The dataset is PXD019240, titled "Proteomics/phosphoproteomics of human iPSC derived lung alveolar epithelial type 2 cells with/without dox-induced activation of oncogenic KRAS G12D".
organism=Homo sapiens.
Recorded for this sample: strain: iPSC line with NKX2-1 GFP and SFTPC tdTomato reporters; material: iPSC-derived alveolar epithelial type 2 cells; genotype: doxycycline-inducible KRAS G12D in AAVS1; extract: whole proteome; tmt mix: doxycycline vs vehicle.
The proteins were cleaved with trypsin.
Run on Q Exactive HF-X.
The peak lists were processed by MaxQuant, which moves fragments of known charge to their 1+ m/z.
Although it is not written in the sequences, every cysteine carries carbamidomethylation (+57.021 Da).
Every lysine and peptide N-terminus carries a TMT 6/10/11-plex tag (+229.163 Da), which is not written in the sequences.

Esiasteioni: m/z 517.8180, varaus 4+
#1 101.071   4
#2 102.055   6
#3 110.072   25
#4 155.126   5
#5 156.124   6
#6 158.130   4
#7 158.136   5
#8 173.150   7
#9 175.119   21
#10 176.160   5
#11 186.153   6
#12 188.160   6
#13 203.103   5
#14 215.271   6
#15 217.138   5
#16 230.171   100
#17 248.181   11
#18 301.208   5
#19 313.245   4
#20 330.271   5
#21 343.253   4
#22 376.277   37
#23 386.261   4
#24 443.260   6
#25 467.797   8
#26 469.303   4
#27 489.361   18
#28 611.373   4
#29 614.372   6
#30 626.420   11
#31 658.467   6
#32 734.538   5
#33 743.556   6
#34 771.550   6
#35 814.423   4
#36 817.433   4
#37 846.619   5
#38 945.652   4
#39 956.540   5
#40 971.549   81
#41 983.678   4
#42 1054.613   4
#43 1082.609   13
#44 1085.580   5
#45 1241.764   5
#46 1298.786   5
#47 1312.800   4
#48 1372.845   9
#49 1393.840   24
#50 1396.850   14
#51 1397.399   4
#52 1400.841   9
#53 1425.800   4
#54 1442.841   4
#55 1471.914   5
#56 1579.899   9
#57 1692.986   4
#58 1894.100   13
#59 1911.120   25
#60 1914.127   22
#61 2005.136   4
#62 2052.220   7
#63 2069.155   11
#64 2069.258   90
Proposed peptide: RLEQAEEKHLK
Confidence: 99%
Modifications: only the fixed ones | Formula: C83[13C]12H161N22[15N]3O25 | Error: +1.0 ppm | Bonds covered: 7 of 10 | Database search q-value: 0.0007 | From protein: Golgin subfamily B member 1 (GOLGB1, Q14789) | Protein positions: 2126-2136 | Taxon: Homo sapiens | Measured neutral mass: 2067.243 Da | Residues whose order the peaks leave open: R1-Q4
Assignments: tag ion = 230.17; y1 = 376.28; immonium H = 110.07; y2 = 489.36; y3 = 626.42; b9 = 1579.90; immonium E = 102.06; b7 = 1085.58; y6 = 1241.76; b6 = 956.54; b8 = 1442.84; y4 = 983.68; immonium Q = 101.07; y7 = 1312.80; b3-NH3 = 611.37; b10 = 1692.99